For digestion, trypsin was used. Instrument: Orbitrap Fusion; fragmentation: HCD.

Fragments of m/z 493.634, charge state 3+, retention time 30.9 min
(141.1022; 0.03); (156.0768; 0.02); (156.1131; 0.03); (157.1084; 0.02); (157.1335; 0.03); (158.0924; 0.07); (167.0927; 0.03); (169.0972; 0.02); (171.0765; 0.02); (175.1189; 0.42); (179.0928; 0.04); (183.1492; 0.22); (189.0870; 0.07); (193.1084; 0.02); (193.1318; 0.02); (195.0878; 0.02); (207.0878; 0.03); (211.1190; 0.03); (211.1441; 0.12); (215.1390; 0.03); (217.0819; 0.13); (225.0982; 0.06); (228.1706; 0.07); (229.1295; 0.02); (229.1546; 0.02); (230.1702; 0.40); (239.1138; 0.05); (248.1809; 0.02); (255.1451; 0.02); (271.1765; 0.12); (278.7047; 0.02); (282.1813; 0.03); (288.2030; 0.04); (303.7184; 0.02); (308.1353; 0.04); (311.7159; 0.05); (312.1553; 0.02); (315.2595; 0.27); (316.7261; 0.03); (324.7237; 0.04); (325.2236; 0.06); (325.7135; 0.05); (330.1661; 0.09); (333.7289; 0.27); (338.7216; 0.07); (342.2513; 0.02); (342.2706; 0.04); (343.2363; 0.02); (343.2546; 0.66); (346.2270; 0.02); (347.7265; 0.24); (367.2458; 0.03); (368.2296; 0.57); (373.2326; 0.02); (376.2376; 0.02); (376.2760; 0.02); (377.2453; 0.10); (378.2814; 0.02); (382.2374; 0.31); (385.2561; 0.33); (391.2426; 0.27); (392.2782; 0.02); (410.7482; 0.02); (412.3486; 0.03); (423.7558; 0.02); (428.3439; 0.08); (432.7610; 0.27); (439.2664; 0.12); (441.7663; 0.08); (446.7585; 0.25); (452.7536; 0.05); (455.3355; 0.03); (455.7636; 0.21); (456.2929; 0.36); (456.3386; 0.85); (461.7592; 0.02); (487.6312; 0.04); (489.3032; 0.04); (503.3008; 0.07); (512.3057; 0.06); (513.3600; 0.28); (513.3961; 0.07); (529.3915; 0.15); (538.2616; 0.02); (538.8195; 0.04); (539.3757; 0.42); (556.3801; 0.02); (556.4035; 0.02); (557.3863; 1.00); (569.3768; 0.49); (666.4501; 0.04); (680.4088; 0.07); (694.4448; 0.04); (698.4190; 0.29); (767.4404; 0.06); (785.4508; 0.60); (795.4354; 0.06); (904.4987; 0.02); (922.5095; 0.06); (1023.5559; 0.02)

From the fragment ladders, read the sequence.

The precursor, m/z 493.634 with charge state 3+, has neutral mass 1477.880 Da.

Start at 19.018 (water plus a proton) and follow the y series from the C-terminus:
y1 175.1189: +156.1011 = R
y2 288.2030: +113.0841 = L/I
y3 385.2561: +97.0531 = P
y4 456.2929: +71.0368 = A
y5 569.3768: +113.0839 = L/I
y6 698.4190: +129.0422 = E
y7 785.4508: +87.0318 = S
y8 922.5095: +137.0587 = H
y9 1023.5559: +101.0464 = T
The whole peptide (MH+) lies 455.33 above the last y ion, matching tentatively L/I + L/I, after taking off the terminal +229.16

Here is the b series, read from the N-terminus and starting from a proton (1.007):
b1 343.2546: +342.2473 = L/I with the terminal +229.16
b2 456.3386: +113.0840 = L/I
b3 557.3863: +101.0477 = T
b4 694.4448: +137.0585 = H

So the match is [TMT6plex]-ILTHSELAPLR, and its mass works out to 1477.882 Da. The ladders do not distinguish L from I.

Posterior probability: 0.99
Annotation: internal AP-CO at 141.1022, y(1)-H2O at 157.1084, y(1)-NH3 at 158.0924, internal AP at 169.0972, y(1) at 175.1189, internal PL-CO at 183.1492, internal SE-CO at 189.0870, y(3)^2+ at 193.1318, internal HS-H2O at 207.0878, internal TH-CO at 211.1190, internal PL at 211.1441, internal LT at 215.1390, internal SE at 217.0819, internal HS at 225.0982, whole tag at 230.1702, internal TH at 239.1138, y(2)-NH3 at 271.1765, internal LAP at 282.1813, y(2) at 288.2030, internal SEL-H2O at 312.1553, a(1) at 315.2595, internal SEL at 330.1661, b(4)-H2O^2+ at 338.7216, b(1) at 343.2546, b(4)^2+ at 347.7265, y(3)-H2O at 367.2458, y(3)-NH3 at 368.2296, b(5)-H2O^2+ at 382.2374, y(3) at 385.2561, b(5)^2+ at 391.2426, a(2) at 428.3439, y(4)-NH3 at 439.2664, b(6)-H2O^2+ at 446.7585, y(8)-H2O^2+ at 452.7536, b(6)^2+ at 455.7636, y(4) at 456.2929, b(2) at 456.3386, y(8)^2+ at 461.7592, precursor-H2O^3+ at 487.6312, b(7)-H2O^2+ at 503.3008, b(7)^2+ at 512.3057, a(3) at 529.3915, b(8)-H2O^2+ at 538.8195, b(3)-H2O at 539.3757, b(3) at 557.3863, y(5) at 569.3768, a(4) at 666.4501, y(6)-H2O at 680.4088, b(4) at 694.4448, y(6) at 698.4190, y(7)-H2O at 767.4404, y(7) at 785.4508, y(8)-H2O at 904.4987, y(8) at 922.5095, y(9) at 1023.5559